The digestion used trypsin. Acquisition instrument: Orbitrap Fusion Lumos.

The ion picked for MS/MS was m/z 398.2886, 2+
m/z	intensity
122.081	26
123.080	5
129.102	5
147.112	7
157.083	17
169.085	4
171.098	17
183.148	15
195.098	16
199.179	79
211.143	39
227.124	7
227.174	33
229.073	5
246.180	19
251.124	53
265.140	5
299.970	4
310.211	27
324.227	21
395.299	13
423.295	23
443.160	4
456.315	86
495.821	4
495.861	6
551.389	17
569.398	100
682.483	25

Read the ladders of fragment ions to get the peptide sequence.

At charge 2+, a precursor m/z of 398.2886 gives a neutral mass of 794.563 Da.

We read the y series from the C-terminus, starting from water plus a proton (19.018):
y1 147.112: +128.094 = K
y2 246.180: +99.068 = V
y4 456.315: +210.135 = a gap that fits L/I + P (order open)
y5 569.398: +113.083 = L/I
y6 682.483: +113.085 = L/I
Gap from the last y ion to MH+: 113.09 = L/I

That gives LLL[gap 210.135]VK; these steps do not settle the rest. Each L may be isoleucine.

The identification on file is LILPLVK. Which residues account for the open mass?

- PL: calculated 210.137, observed 210.135
Whole peptide: calculated 794.563 Da, measured 794.563.

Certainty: high, 99%
Identified fragments: 569.398 (y5); 456.315 (y4); 199.179 (a2); 211.143 (internal LP); 227.174 (b2); 310.211 (internal PLV); 682.483 (y6); 423.295 (internal LPLV); 324.227 (internal ILP); 246.180 (y2); 183.148 (internal LP-CO); 147.112 (y1); 129.102 (y1-H2O)